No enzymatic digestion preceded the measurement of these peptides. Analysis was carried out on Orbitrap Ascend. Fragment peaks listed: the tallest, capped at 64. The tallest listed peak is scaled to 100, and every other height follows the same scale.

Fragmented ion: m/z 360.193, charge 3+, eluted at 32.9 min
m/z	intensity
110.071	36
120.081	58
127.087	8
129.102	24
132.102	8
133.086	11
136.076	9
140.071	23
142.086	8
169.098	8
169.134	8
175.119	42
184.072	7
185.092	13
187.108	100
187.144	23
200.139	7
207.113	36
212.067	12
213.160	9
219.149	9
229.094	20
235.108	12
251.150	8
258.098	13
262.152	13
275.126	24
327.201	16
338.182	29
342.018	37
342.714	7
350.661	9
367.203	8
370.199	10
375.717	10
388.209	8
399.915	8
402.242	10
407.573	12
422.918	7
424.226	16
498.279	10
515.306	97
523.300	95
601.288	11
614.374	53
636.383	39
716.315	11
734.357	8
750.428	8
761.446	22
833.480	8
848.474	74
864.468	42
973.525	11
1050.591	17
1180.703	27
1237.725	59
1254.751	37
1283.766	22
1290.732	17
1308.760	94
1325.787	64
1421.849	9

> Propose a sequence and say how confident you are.
DVNNIGKYR
Chance of being right: 0.99
Competing matches: -

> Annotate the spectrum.
136.08 imm. Y, 175.12 y1, 187.11 a2, 262.15 y4++, 338.18 y2, 367.20 y6-NH3++, 375.72 y6++, 424.23 y7-NH3++, 523.30 y4, 636.38 y5, 750.43 y6, 864.47 y7
Probable co-eluting peptide: ETSFVPSRR [z=3] - 515.31 y4, 614.37 y5, 761.45 y6, 848.47 y7